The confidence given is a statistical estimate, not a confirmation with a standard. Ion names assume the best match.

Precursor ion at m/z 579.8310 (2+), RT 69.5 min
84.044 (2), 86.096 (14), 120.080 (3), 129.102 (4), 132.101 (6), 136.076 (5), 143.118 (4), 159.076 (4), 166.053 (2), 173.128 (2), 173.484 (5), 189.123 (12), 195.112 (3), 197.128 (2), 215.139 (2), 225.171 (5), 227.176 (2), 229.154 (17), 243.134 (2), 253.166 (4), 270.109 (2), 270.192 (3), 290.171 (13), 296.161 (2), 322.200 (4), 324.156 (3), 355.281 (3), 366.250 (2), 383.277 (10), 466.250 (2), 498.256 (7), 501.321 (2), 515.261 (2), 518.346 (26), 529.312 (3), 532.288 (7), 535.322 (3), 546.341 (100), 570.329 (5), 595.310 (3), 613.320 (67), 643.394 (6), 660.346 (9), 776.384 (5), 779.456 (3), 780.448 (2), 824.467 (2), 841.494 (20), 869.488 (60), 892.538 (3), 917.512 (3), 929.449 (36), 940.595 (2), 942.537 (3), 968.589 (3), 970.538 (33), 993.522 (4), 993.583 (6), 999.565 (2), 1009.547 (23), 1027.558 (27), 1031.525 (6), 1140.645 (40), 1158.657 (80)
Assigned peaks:
| m/z | ion |
|---|---|
| 84.044 | Imm-E-H2O |
| 86.096 | Imm-L/I |
| 132.101 | y1 |
| 136.076 | Imm-Y |
| 159.076 | int(TG) |
| 189.123 | y2 |
| 195.112 | int(PP) |
| 227.176 | int(LL) |
| 253.166 | b2-NH3 |
| 270.192 | b2 |
| 290.171 | y3 |
| 322.200 | b5^2 |
| 324.156 | int(PPE) |
| 355.281 | a3 |
| 366.250 | b3-NH3 |
| 383.277 | b3 |
| 498.256 | y5-H2O |
| 518.346 | a4 |
| 529.312 | b4-NH3 |
| 546.341 | b4 |
| 595.310 | y6-H2O |
| 613.320 | y6 |
| 643.394 | b5 |
| 776.384 | y7 |
| 841.494 | a7 |
| 869.488 | b7 |
| 942.537 | a8 |
| 970.538 | b8 |
| 999.565 | a9 |
| 1009.547 | b9-H2O |
| 1027.558 | b9 |
| 1158.657 | p |
Leading candidate: RLLYPPETGL
Reliability: very high
Modified residues: none | Theoretical neutral mass: 1157.6445 Da | Intensity explained: 74% | Cleavages seen: 7 of 9 | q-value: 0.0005 | Source protein: Tyrosine-protein kinase CSK (CSK, P41240) | Position in protein: 94-103 | Protein's organism: Homo sapiens | Order taken from the database: R1-L2, P6-E7

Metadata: Sample from Homo sapiens. The sample: run type: fraction series; strain: SK-N-MC expressing HLA-A*02:01; material: cells; health: Ewing sarcoma; treatment: untreated; extract: HLA class I peptides (bb7.2 immunoprecipitation); fraction: 3. Note that the peptides were measured with no protease digestion. Instrument: Orbitrap Fusion.